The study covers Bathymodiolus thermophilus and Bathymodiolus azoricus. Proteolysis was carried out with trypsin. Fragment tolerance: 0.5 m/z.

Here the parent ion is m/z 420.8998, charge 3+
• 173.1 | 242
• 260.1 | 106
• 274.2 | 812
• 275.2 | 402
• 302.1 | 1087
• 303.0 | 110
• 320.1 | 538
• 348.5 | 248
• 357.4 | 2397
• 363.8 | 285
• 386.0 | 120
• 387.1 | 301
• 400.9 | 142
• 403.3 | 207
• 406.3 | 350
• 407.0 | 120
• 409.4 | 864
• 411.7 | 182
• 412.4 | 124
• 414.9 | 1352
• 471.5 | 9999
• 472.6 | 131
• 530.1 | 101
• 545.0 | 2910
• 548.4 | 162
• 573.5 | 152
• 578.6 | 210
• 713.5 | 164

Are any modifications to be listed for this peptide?
The answer is no.

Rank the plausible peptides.
DGFIDPDKLLK
Confidence: confident
Runners-up: -

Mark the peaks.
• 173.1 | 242 [b2]
• 260.1 | 106 [?]
• 274.2 | 812 [?]
• 275.2 | 402 [?]
• 302.1 | 1087 [b3-H2O]
• 303.0 | 110 [?]
• 320.1 | 538 [b3]
• 348.5 | 248 [y6-H2O(2+)]
• 357.4 | 2397 [y6(2+)]
• 363.8 | 285 [y9(3+)]
• 386.0 | 120 [?]
• 387.1 | 301 [?]
• 400.9 | 142 [?]
• 403.3 | 207 [?]
• 406.3 | 350 [?]
• 407.0 | 120 [?]
• 409.4 | 864 [?]
• 411.7 | 182 [?]
• 412.4 | 124 [?]
• 414.9 | 1352 [y7(2+)]
• 471.5 | 9999 [y8(2+)]
• 472.6 | 131 [?]
• 530.1 | 101 [?]
• 545.0 | 2910 [y9(2+)]
• 548.4 | 162 [?]
• 573.5 | 152 [?]
• 578.6 | 210 [?]
• 713.5 | 164 [y6]

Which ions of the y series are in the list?
y6, y7, y8 and y9.

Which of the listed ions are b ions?
b2 and b3.

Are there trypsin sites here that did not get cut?
It contains 1, located after K8.